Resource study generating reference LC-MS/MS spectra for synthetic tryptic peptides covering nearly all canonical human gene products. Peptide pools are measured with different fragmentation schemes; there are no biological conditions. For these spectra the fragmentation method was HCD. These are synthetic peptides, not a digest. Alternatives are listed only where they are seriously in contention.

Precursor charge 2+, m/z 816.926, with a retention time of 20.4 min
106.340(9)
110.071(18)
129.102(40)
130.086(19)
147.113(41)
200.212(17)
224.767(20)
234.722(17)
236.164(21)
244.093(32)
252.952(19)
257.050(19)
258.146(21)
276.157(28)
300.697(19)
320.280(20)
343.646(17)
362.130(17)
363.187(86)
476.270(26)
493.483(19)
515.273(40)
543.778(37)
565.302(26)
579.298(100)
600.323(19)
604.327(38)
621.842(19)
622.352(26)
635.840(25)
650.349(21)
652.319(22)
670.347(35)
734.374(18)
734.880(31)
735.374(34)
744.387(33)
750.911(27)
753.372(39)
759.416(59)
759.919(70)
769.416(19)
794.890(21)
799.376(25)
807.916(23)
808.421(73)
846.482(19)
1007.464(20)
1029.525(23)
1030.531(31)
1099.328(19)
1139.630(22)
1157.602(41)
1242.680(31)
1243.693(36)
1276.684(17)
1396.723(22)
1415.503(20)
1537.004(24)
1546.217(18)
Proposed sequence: DQLHRHLEGAISEK
Reliability: 0.99
Modified residues: none | Formula: C69H113N23O23 | Monoisotopic mass: 1631.8380 Da | Intensity explained: 59% | Cleavages seen: 11 of 13 | Precursor neutral mass: 1631.837 Da | Residues the ladder does not order: H6-E8
Labelled peaks: H immonium at 110.07; y1-H2O at 129.10; y1-NH3 at 130.09; y1 at 147.11; b2 at 244.09; y2-H2O at 258.15; y2 at 276.16; y3 at 363.19; y4 at 476.27; b8++ at 515.27; b9++ at 543.78; b10++ at 579.30; y6 at 604.33; b11++ at 635.84; b5 at 650.35; b12-H2O++ at 670.35; b13-H2O++ at 734.88; b13-NH3++ at 735.37; y13-NH3++ at 750.91; y13++ at 759.42; y13++ 13C at 759.92; prec-H2O++ at 807.92; prec-NH3++ at 808.42; b8 at 1029.53; y10 at 1139.63; b10 at 1157.60; y11 at 1276.68